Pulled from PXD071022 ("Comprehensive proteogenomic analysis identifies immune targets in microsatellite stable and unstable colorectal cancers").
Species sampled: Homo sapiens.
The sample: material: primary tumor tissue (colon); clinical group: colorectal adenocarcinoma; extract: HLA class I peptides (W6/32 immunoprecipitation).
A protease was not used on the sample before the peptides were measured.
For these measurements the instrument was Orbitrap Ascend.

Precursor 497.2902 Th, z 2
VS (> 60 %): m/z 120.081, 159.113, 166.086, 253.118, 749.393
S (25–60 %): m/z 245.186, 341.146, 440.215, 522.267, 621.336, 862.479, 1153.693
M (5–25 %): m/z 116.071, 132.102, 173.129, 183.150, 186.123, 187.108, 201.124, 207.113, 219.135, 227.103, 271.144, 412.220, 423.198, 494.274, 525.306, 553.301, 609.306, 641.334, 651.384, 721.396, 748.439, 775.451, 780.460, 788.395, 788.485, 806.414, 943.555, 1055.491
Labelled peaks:
y1	132.102
y2	245.186
b4	423.198
b5	522.267
b6	621.336
b7	749.393
b8	862.479
a5	494.274
a7	721.396
Leading candidate: GHLDVVQLL
Reliability: 0.99
Mods: none
Calculated monoisotopic mass: 992.5655 Da
Error: +0.4 ppm
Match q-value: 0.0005
Protein: Ankyrin repeat domain-containing protein 17 (ANKRD17, O75179)
Protein positions: 1364-1372
Order not shown by the fragments: G1-D4